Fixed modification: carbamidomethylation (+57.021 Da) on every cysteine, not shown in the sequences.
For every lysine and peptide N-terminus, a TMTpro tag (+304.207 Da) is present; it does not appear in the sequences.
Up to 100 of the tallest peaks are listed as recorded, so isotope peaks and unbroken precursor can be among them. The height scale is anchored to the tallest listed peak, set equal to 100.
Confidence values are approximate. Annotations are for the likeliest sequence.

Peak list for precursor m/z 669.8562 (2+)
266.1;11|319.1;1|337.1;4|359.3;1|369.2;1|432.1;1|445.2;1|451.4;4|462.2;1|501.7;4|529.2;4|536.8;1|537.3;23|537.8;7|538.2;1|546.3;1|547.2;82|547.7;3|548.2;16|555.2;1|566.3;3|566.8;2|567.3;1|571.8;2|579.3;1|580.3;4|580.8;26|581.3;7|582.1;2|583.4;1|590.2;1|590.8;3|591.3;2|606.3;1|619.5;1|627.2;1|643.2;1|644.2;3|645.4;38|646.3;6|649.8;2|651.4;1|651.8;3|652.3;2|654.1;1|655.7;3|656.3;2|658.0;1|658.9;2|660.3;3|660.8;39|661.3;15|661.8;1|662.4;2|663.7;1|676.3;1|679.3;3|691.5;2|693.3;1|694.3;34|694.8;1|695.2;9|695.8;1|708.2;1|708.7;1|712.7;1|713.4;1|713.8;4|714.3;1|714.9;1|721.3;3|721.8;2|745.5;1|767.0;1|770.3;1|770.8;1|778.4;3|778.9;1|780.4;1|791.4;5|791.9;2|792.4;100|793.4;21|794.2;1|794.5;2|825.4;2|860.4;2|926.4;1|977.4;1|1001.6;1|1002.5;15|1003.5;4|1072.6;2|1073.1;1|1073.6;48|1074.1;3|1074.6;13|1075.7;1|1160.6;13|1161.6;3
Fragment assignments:
266.1 y2
337.1 y3
547.2 y5
694.3 y6
645.4 b4
792.4 b5
1002.5 b7
1073.6 b8
1160.6 b9
529.2 y5-H2O
660.8 prec-H2O++
646.3 b4 isotope
1003.5 b7 isotope
1161.6 b9 isotope
ID: GPSVFPLASC - near certain, 99%
Chemical formula: C54[13C]7H96N12[15N]2O17S | Calculated monoisotopic mass: 1337.6974 Da | Precursor error: +0.3 ppm | Intensity explained: 59% | Bonds covered: 5 of 9 | Order taken from the database: G1-V4, P6-L7

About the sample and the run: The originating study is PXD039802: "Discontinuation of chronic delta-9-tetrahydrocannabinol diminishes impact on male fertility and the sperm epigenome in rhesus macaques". Sample organism: Macaca mulatta. The sample: run type: fraction series; material: seminal fluid; mixed conditions: pre-THC, moderate THC, heavy THC and post-discontinuation samples plus pooled reference. Proteolysis: trypsin. These spectra were measured on Orbitrap Fusion. Fragment tolerance: 0.5 m/z.